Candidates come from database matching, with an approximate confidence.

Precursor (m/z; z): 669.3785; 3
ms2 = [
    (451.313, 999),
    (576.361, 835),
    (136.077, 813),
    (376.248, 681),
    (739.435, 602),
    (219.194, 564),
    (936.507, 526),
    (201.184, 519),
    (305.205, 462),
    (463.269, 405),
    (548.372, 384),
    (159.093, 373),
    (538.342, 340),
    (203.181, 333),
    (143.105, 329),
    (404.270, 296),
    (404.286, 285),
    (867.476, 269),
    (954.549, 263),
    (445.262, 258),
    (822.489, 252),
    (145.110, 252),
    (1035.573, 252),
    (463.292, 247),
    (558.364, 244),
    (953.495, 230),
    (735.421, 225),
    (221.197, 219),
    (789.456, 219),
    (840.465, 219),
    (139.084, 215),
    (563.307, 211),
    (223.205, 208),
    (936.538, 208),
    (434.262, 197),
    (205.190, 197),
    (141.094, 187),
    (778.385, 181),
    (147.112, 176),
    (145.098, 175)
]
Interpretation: (+304.21)-ASIYQSVISNTSK(+304.21) (high)
Chemical formula: C74[13C]14H148N22[15N]2O28
Precursor error: -8.4 ppm
Explained intensity: 51%
Protein's organism: Felis catus
Neutral mass: 2005.114 Da
Order not shown by the fragments: S6-I8, S9-T11
Peak labels:
451.313: y1
576.361: b3
136.077: immonium Y
376.248: b1
739.435: b4
936.507: b6-18
463.269: b2
548.372: a3
538.342: y2
867.476: b5
445.262: b2-18
1035.573: b7-18
735.421: y4-18
840.465: y5
936.538: y6-17

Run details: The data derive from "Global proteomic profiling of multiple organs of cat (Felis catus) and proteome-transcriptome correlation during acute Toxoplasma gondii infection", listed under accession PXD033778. Sampled organism(s): Felis catus. Sample conditions: time: 7 days post-infection. The sample was digested using trypsin. The mass spectrometer used for acquisition was TripleTOF 5600.